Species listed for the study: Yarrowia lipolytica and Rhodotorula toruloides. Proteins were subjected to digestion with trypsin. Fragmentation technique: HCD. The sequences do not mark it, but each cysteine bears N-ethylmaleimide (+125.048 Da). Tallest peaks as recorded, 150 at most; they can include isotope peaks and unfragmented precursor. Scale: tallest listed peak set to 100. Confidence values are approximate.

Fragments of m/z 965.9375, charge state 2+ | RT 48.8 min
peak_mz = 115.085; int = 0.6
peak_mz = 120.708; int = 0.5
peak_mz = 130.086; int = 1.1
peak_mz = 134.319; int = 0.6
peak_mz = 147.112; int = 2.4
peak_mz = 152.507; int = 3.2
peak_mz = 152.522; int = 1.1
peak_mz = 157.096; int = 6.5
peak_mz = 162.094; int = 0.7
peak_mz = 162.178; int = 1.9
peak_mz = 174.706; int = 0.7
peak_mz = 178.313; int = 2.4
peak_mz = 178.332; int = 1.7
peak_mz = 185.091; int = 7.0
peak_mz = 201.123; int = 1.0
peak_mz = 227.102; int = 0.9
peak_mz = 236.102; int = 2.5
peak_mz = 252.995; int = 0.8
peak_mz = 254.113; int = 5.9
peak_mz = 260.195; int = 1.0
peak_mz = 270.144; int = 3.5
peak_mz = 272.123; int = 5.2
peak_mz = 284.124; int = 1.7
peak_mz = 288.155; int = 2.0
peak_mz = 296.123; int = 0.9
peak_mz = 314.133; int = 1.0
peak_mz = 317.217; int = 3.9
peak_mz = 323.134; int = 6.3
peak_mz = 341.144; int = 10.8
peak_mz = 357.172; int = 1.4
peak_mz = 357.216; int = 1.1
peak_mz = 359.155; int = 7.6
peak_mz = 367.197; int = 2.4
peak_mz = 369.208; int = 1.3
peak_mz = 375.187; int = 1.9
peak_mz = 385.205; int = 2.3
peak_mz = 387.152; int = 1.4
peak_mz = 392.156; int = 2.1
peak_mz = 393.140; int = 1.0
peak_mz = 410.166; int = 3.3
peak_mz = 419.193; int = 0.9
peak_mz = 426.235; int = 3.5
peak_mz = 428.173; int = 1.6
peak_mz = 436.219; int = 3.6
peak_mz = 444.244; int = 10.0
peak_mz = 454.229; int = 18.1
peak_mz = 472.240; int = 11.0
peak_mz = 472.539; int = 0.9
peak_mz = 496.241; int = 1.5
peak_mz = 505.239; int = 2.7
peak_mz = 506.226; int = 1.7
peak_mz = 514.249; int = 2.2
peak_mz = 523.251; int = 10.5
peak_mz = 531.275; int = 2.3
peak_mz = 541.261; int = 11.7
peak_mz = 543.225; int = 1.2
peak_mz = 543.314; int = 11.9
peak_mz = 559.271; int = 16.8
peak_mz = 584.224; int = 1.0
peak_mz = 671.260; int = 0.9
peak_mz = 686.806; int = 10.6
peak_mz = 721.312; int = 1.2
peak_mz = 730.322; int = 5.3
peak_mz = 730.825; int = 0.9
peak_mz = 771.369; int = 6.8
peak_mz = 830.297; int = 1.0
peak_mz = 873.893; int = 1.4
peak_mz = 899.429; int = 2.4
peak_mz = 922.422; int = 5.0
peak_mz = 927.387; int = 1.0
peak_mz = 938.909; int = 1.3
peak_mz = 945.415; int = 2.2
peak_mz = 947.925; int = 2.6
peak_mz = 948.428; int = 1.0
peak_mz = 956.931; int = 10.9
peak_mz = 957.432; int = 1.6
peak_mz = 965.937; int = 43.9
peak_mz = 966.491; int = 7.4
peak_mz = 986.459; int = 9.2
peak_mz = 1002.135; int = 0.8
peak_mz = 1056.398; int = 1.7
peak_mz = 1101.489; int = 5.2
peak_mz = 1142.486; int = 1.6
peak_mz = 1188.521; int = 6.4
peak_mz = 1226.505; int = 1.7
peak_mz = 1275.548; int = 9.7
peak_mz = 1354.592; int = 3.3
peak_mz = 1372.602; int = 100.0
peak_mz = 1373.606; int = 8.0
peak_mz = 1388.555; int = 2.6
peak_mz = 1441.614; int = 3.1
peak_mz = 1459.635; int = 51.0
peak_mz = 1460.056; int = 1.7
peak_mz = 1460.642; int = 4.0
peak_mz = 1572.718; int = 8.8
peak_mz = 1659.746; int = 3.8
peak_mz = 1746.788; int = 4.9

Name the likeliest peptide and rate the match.
SPSSLSPSSDSQCPEGLK (near certain)

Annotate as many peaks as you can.
y(12) 1372.602; y(13) 1459.635; precursor++ 965.937; b(5)-H2O 454.229; b(6) 559.271; y(5) 543.314; b(6)-H2O 541.261; b(5) 472.240; precursor-H2O++ 956.931; b(4)-H2O 341.144; y(12)++ 686.806; a(5) 444.244; y(11) 1275.548; y(8) 986.459; y(14) 1572.718; y(12) isotope 1373.606; b(4) 359.155; b(2) 185.091; y(6) 771.369; a(2) 157.096; y(10) 1188.521; b(3)-H2O 254.113; y(13)++ 730.322; b(3) 272.123; y(9) 1101.489; y(17)++ 922.422; y(16) 1746.788; y(13) isotope 1460.642; y(3) 317.217; y(15) 1659.746; internal SSL-H2O 270.144; y(12)-H2O 1354.592; y(13)-H2O 1441.614; b(13) 1388.555; y(1) 147.112; y(7) 899.429; internal PSSL 385.205; a(6) 531.275; b(10) 945.415; internal SSL 288.155; internal SSLS 375.187; internal PEG 284.124; precursor-H2O++ isotope 957.432; b(12)-H2O 1142.486; internal PSSD 387.152; y(16)++ 873.893; y(13)-H2O++ 721.312; y(1)-NH3 130.086; internal SL 201.123; y(2) 260.195; internal PE 227.102; y(13)++ isotope 730.825

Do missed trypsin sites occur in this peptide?
It has none.

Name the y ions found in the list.
y1, y2, y3, y5, y6, y7, y8, y9, y10, y11, y12, y13, y14, y15, y16 and y17.